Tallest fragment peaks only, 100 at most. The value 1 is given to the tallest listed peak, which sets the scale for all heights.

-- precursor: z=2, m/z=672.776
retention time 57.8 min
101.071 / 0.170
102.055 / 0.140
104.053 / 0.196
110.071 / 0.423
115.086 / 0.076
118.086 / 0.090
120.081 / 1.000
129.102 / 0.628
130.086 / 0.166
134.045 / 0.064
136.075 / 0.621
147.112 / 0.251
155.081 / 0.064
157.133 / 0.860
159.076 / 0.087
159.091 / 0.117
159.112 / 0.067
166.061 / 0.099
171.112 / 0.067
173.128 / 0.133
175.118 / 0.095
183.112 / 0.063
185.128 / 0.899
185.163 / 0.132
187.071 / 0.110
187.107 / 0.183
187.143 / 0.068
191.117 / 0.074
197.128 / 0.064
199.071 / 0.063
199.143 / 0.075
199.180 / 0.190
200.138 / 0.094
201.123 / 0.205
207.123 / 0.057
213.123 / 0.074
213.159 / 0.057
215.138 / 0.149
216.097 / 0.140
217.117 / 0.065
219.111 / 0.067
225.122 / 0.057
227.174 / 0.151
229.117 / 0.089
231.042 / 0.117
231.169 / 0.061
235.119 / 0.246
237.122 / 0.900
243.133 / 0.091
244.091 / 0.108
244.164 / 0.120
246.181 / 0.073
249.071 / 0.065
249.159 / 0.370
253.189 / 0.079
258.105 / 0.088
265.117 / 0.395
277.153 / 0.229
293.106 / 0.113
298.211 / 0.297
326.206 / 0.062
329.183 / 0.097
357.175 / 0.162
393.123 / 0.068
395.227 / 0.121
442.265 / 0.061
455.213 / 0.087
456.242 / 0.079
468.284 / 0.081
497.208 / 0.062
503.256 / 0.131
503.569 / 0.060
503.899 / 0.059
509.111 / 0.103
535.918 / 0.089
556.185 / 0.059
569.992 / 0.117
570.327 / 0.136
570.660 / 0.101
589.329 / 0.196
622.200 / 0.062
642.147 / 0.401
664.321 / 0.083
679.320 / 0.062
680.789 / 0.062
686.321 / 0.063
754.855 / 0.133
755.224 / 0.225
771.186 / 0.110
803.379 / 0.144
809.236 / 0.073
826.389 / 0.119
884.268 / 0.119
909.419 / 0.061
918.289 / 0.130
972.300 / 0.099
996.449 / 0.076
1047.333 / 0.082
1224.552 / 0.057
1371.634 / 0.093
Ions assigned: 134.05 y1, 249.07 y2, 771.19 y5, 884.27 y6, 1047.33 y7, 185.13 b2, 298.21 b3, 157.13 a2, 136.08 Y immonium
First choice: ALLYLC(+305.07)GGDD
Confidence in the match: toss-up, 60%
Also possible: none

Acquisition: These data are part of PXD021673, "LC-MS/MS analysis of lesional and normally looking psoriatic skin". Source organism: Homo sapiens. Punch biopsies homogenised in liquid nitrogen, SDC lysis with TCEP/chloroacetamide, trypsin digestion, SDB-RPS StageTip cleanup; nano-LC on C18 column (55 min gradient), Q Exactive Plus DDA with HCD, label-free MaxQuant quantification. Experimental condition: material: healthy skin; clinical group: healthy volunteer. The protease used was trypsin. Precursor fragmentation: HCD.